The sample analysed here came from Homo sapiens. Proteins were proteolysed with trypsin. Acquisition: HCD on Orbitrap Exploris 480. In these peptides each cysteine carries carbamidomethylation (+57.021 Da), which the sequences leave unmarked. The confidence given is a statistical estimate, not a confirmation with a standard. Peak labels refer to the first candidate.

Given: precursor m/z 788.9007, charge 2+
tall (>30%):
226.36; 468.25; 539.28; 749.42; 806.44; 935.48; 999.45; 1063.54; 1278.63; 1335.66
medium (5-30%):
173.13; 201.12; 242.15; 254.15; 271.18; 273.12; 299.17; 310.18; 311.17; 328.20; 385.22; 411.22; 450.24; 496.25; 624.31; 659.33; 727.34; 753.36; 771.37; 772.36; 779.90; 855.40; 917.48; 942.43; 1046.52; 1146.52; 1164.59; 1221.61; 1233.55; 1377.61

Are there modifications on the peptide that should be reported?
No, none.

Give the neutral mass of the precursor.
It is 1575.787 Da, since (m/z − 1.00728) × 2 gives that value.

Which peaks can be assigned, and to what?
806.44  y8
935.48  y9
468.25  y4
1335.66  y14
539.28  y5
749.42  y7
1063.54  y10
1278.63  y13
1221.61  y12
1164.59  y11
1046.52  y10-NH3
310.18  y2
496.25  b7-H2O
779.90  parent-H2O²⁺
753.36  b9-H2O
917.48  y9-H2O
659.33  y14-H2O²⁺
299.17  b4
242.15  b3
411.22  y3
273.12  GGGT internal
450.24  y4-H2O
271.18  a4
624.31  b8-H2O

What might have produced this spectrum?
1) AGLGGGTQEGPLAGTYK 99%

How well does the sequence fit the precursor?
The deviation from the calculated m/z of 788.9019 is -1.5 ppm.

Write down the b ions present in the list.
b3 and b4.